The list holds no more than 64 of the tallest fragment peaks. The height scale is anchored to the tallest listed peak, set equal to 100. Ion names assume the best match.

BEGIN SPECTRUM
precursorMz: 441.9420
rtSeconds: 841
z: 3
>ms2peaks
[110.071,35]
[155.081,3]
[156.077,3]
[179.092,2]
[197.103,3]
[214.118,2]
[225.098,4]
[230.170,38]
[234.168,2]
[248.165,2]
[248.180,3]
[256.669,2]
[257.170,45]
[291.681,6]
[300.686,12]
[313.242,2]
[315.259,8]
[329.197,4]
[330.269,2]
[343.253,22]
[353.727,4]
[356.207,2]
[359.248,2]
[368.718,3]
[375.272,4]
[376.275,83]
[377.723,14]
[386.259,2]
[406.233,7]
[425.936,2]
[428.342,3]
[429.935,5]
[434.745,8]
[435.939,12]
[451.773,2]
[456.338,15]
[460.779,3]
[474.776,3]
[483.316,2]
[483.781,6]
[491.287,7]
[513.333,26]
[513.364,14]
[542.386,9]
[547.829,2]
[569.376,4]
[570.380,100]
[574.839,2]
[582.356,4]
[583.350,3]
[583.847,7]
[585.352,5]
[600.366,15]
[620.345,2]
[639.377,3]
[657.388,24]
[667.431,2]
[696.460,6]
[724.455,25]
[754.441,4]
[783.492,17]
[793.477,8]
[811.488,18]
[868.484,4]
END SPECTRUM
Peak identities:
- y1 +K(tmt), 376.28
- y2 +H, 513.33
- y2++, 257.17
- y3 +S, 600.37
- y3++, 300.69
- y4 +G, 657.39
- y4++, 329.20
- y5 +P, 754.44
- y5++, 377.72
- y6++ +G, 406.23
- y7 +G, 868.48
- y7++, 434.75
- y8++ +L, 491.29
- b1 +(tmt)-L, 343.25
- b2 +L, 456.34
- b3 +G, 513.36
- b4 +G, 570.38
- b5 +P, 667.43
- b6 +G, 724.46
- b7 +S, 811.49
- b8++ +H, 474.78
- y1-NH3, 359.25
- y3-H2O, 582.36
- y3-H2O++, 291.68
- y4-H2O, 639.38
- y5-H2O++, 368.72
- b7-H2O, 793.48
- a1, 315.26
- a2, 428.34
- a4, 542.39
- a6, 696.46
- a7, 783.49
- prec-H2O+++, 435.94
- internal-GP, 155.08
- internal-SH-CO, 197.10
- internal-SH, 225.10
- imm(H), 110.07
- intact tag, 230.17
Best candidate: (tmt)-LLGGPGSHK(tmt) 0.99
Modified residues: a TMT 6/10/11-plex tag on the N-terminus and a TMT 6/10/11-plex tag on K9 | Chemical formula: C54[13C]8H104N14[15N]2O15 | Monoisotopic mass: 1322.8076 Da | Share of listed intensity explained: 89% | Backbone bonds with an ion: 8 of 8 | From protein: Nucleoporin NUP145 (NUP145, G0SAK3) | Position in protein: 723-731 | Neutral mass: 1322.804 Da

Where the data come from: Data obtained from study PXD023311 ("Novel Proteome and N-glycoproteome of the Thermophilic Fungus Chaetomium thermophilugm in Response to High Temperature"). Organism of origin: Thermochaetoides thermophila. The sample: strain: CGMCC 3.17990; material: mycelium; medium: CCM medium; time: 3 days growth; temperature: 30, 50 and 55 °C mixed in one TMT set; fraction: 7. The digestion used trypsin. Data were collected with HCD fragmentation on Q Exactive Plus.